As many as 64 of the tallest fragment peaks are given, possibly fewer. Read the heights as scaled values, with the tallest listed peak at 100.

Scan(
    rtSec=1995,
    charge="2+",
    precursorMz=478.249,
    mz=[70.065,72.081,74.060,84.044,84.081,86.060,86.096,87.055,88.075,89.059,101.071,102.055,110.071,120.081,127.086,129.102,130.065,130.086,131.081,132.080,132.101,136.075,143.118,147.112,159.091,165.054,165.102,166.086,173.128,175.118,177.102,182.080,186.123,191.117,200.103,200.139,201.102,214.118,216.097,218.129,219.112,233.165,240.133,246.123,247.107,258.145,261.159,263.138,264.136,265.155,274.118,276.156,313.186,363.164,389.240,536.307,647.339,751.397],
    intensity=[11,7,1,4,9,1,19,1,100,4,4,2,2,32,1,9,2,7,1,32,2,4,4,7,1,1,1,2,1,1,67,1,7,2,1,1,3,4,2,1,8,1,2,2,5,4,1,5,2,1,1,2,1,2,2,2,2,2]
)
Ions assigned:
- y1 +K, 147.11
- y2 +E, 276.16
- y3 +L, 389.24
- y4 +F, 536.31
- y6 +SQ, 751.40
- y1-H2O, 129.10
- y1-NH3, 130.09
- y2-H2O, 258.15
- y5-NH3, 647.34
- b2-H2O, 274.12
- a1, 177.10
- a2, 264.14
- int. SQF, 363.16
- imm. E-H2O, 84.04
- imm. K-NH3, 84.08
- imm. L/I, 86.10
- imm. Q, 101.07
- imm. E, 102.06
- imm. F, 120.08
Ranked matches:
#1 (cam)-FSQFLEK (75%)
Measured neutral mass: 954.483 Da

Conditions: Proteolysis: trypsin. Fragmentation technique: HCD.